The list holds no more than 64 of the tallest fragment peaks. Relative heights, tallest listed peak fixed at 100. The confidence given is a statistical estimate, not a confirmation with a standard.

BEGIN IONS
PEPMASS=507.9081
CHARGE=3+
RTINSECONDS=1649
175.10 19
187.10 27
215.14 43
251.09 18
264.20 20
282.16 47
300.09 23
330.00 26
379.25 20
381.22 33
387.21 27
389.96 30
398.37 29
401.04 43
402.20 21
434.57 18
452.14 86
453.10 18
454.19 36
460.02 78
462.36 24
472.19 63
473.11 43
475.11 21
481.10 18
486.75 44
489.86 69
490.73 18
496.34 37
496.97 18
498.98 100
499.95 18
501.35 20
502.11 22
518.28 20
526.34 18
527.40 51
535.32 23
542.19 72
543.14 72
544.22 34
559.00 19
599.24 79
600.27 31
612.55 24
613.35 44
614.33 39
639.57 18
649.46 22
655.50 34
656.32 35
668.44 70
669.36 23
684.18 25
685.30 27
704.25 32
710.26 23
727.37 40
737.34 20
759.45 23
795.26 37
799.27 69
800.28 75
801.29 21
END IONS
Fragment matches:
452.14: y4+
599.24: y5+
543.14: y9++
668.44: y11++
282.16: y2+
727.37: y6+
795.26: b6+
381.22: y3+
600.27: y5+ isotope
398.37: b6++
685.30: b11++
462.36: b7++
300.09: b2+
710.26: y6-NH3+
502.11: prec-H2O+++
453.10: y4+ isotope
Proposed peptide: WLHNEDQM[Oxidation]AVEK[Label:13C(6)] - 0.99
Monoisotopic mass: 1520.7025 Da
Share of listed intensity explained: 29%
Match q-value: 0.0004
Protein match: Transaldolase (Taldo1, Q93092)
Measured neutral mass: 1520.702 Da
Order taken from the database: N4-D6

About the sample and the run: The sample comes from Mus musculus. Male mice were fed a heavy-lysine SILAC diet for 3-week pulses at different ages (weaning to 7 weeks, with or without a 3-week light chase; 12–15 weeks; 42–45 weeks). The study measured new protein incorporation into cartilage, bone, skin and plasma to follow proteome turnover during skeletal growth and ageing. Experimental condition: treatment: pulsed SILAC heavy lysine diet. The peptides come from proteins digested with trypsin. The data were collected using CID fragmentation. Fragments were measured at unit resolution, so match them within 0.5 m/z.